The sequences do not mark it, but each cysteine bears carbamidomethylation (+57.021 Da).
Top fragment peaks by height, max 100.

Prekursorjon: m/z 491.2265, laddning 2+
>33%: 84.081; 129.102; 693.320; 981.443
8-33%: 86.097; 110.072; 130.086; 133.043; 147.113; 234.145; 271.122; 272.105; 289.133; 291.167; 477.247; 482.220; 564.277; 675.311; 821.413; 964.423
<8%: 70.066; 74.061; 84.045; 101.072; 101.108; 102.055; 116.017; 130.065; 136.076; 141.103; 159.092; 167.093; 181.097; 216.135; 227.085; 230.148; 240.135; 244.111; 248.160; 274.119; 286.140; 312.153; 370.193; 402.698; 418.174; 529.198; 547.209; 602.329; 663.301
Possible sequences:
#1 CKESWGSK (very strong)
Modifications: only the fixed ones | Chemical formula: C41H64N12O14S | Calculated mass: 980.4386 Da | Precursor error: -0.1 ppm | Protein match: Chymotrypsinogen B (Ctrb1, Q9CR35) | Location: 186-193 | Protein's organism: Mus musculus | Observed mass: 980.438 Da
Assigned peaks: immonium E-H2O = 84.045; immonium K-NH3 = 84.081; immonium K = 101.108; immonium E = 102.055; y1-H2O+ = 129.102; y1-NH3+ = 130.086; a1+ = 133.043; y1+ = 147.113; immonium W = 159.092; y2-H2O+ = 216.135; y2+ = 234.145; b2-H2O+ = 271.122; b2-NH3+ = 272.105; SW internal = 274.119; b2+ = 289.133; y3+ = 291.167; y7-NH3++ = 402.698; b3+ = 418.174; y4+ = 477.247; parent-H2O++ = 482.220; y5+ = 564.277; y6-H2O+ = 675.311; y6+ = 693.320; y7+ = 821.413; parent+ = 981.443

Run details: Sample: Mus musculus. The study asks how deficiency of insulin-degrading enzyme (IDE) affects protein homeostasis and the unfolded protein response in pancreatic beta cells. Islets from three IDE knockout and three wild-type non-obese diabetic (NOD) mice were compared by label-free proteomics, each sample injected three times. Sample details: strain: NOD; material: pancreatic islets. Digestion of the proteins employed trypsin. Mass spectrometer used: timsTOF. Note that fragments of known charge are reported as if singly charged.